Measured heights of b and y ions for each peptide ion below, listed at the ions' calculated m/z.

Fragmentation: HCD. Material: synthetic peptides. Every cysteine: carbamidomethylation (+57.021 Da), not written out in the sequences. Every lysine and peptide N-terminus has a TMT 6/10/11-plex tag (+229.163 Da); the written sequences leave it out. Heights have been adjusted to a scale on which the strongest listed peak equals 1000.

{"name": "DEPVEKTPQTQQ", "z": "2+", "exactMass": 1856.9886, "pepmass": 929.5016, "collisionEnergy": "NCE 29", "peakList": [[1583.868,30,"b10"],[1513.806,90,"y11"],[1482.820,40,"b9"],[1384.763,290,"y10"],[1257.709,230,"b7"],[1188.642,90,"y8"],[1156.661,140,"b6"],[1059.600,150,"y7"],[856.467,1000,"b11^2+"],[799.404,260,"b5"],[792.438,450,"b10^2+"],[741.914,660,"b9^2+"],[702.342,120,"y6"],[692.885,50,"y10^2+"],[677.885,40,"b8^2+"],[670.361,180,"b4"],[629.358,520,"b7^2+"],[601.294,480,"y5"],[578.834,240,"b6^2+"],[571.292,60,"b3"],[474.240,870,"b2"],[376.183,90,"y3"],[345.197,470,"b1"],[275.135,60,"y2"],[147.076,40,"y1"]]}

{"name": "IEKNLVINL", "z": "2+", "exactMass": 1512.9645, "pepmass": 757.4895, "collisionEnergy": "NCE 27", "peakList": [[1268.834,20,"b7"],[1171.725,20,"y8"],[1155.750,40,"b6"],[1056.682,20,"b5"],[1042.682,20,"y7"],[691.942,540,"b8^2+"],[634.921,1000,"b7^2+"],[578.379,820,"b6^2+"],[528.845,170,"b5^2+"],[472.297,70,"b2"],[359.229,40,"y3"],[343.254,50,"b1"],[246.145,60,"y2"]]}

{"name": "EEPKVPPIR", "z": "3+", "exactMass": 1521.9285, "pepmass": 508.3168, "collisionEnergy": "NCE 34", "peakList": [[1041.635,20,"b5"],[674.916,310,"b8^2+"],[618.374,30,"b7^2+"],[582.869,110,"y8^2+"],[581.377,20,"y5"],[569.847,120,"b6^2+"],[521.321,1000,"b5^2+"],[518.347,530,"y7^2+"],[488.255,230,"b2"],[482.309,170,"y4"],[471.787,370,"b4^2+"],[385.256,20,"y3"],[359.213,90,"b1"],[288.203,430,"y2"],[175.119,620,"y1"]]}

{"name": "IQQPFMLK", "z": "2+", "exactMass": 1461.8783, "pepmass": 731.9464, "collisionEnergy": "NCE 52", "peakList": [[864.521,30,"y5"],[843.493,20,"b5"],[767.469,30,"y4"],[696.424,10,"b4"],[620.400,60,"y3"],[599.371,170,"b3"],[489.360,180,"y2"],[471.313,570,"b2"],[376.276,370,"y1"],[343.254,1000,"b1"]]}

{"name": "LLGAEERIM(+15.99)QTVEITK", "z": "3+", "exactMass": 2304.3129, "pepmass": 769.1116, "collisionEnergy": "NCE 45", "peakList": [[1930.052,50,"b15"],[1047.625,90,"y7"],[998.583,70,"b7"],[919.566,170,"y6"],[842.482,360,"b6"],[818.518,320,"y5"],[744.408,20,"b11^2+"],[719.450,380,"y4"],[713.440,640,"b5"],[590.407,410,"y3"],[584.397,490,"b4"],[556.337,20,"b8^2+"],[513.360,390,"b3"],[499.795,210,"b7^2+"],[477.323,740,"y2"],[456.338,430,"b2"],[376.276,740,"y1"],[343.254,1000,"b1"]]}

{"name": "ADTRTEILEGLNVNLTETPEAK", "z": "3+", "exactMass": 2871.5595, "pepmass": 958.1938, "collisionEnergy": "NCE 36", "peakList": [[1614.890,50,"y13"],[1542.833,60,"b12"],[1428.790,60,"b11"],[1330.742,40,"y10"],[1315.706,60,"b10"],[1258.684,80,"b9"],[1231.673,150,"y9"],[1229.174,40,"y20^2+"],[1129.641,50,"b8"],[1117.630,130,"y8"],[1100.599,60,"y18^2+"],[1050.063,70,"b17^2+"],[1016.557,50,"b7"],[1004.546,370,"y7"],[985.541,80,"b16^2+"],[935.018,120,"b15^2+"],[903.498,260,"y6"],[878.476,550,"b14^2+"],[872.470,40,"y14^2+"],[821.454,230,"b13^2+"],[807.949,90,"y13^2+"],[774.456,340,"y5"],[771.920,790,"b12^2+"],[714.898,220,"b11^2+"],[673.408,1000,"y4"],[658.356,180,"b10^2+"],[629.846,180,"b9^2+"],[576.355,80,"y3"],[565.324,70,"b8^2+"],[517.282,30,"b3"],[508.782,40,"b7^2+"],[452.240,50,"b6^2+"],[447.313,300,"y2"],[416.234,270,"b2"],[376.276,390,"y1"],[337.208,110,"y4^2+"],[301.207,30,"b1"]]}

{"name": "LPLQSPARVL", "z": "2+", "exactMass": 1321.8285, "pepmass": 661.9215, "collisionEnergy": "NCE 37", "peakList": [[980.589,490,"y9"],[936.572,10,"b7"],[883.536,20,"y8"],[770.452,40,"y7"],[768.482,70,"b5"],[681.450,60,"b4"],[642.393,60,"y6"],[596.374,20,"b9^2+"],[555.361,60,"y5"],[553.391,50,"b3"],[546.840,160,"b8^2+"],[490.798,30,"y9^2+"],[440.307,20,"b2"],[387.271,20,"y3"],[343.254,1000,"b1"],[231.170,80,"y2"]]}

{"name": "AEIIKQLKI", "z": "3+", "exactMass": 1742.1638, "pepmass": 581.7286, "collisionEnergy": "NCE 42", "peakList": [[1087.760,160,"y5"],[730.502,410,"y4"],[721.989,360,"y8^2+"],[657.468,220,"y7^2+"],[656.418,490,"b4"],[627.913,260,"b7^2+"],[602.444,390,"y3"],[600.926,200,"y6^2+"],[571.371,470,"b6^2+"],[544.384,740,"y5^2+"],[543.334,750,"b3"],[507.342,400,"b5^2+"],[489.360,600,"y2"],[430.250,1000,"b2"],[301.207,500,"b1"],[245.184,60,"y2^2+"]]}

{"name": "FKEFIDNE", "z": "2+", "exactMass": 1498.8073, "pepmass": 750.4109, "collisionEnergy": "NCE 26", "peakList": [[1238.719,10,"b6"],[1010.608,10,"b4"],[863.539,10,"b3"],[734.497,10,"b2"],[676.884,210,"b7^2+"],[619.863,1000,"b6^2+"],[562.349,220,"b5^2+"],[505.807,140,"b4^2+"],[377.239,30,"b1"],[377.130,10,"y3"],[262.103,20,"y2"]]}

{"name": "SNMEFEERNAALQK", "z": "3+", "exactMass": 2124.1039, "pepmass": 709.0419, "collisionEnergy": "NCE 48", "peakList": [[1096.482,80,"b7"],[967.439,220,"b6"],[873.536,70,"y6"],[838.397,250,"b5"],[811.396,40,"b12^2+"],[759.493,60,"y5"],[754.854,20,"b11^2+"],[719.335,30,"b10^2+"],[691.328,1000,"b4"],[688.456,130,"y4"],[683.817,20,"b9^2+"],[626.795,30,"b8^2+"],[617.418,190,"y3"],[579.843,40,"y8^2+"],[562.286,470,"b3"],[515.322,40,"y7^2+"],[504.334,350,"y2"],[431.245,950,"b2"],[376.276,810,"y1"],[317.202,540,"b1"]]}

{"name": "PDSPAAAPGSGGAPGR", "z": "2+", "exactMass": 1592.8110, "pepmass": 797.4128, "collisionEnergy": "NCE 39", "peakList": [[1267.603,30,"y15"],[1265.632,60,"b13"],[1194.595,30,"b12"],[1152.576,430,"y14"],[1080.552,10,"b10"],[1065.544,240,"y13"],[968.491,40,"y12"],[897.454,60,"y11"],[839.446,320,"b7"],[826.417,90,"y10"],[768.409,210,"b6"],[755.379,240,"y9"],[697.372,110,"b5"],[658.327,20,"y8"],[626.335,10,"b4"],[601.305,20,"y7"],[529.282,270,"b3"],[514.273,40,"y6"],[457.252,30,"y5"],[442.250,1000,"b2"],[400.230,30,"y4"],[329.193,160,"y3"],[327.223,10,"b1"],[175.119,90,"y1"]]}

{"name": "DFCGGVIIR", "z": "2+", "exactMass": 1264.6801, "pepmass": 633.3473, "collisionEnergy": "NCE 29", "peakList": [[1091.576,680,"b8"],[978.492,1000,"b7"],[921.497,710,"y8"],[865.408,970,"b6"],[774.429,210,"y7"],[766.339,350,"b5"],[709.318,40,"b4"],[652.296,150,"b3"],[614.398,180,"y6"],[557.377,30,"y5"],[492.266,150,"b2"],[401.287,40,"y3"],[345.197,550,"b1"],[288.203,70,"y2"],[175.119,970,"y1"]]}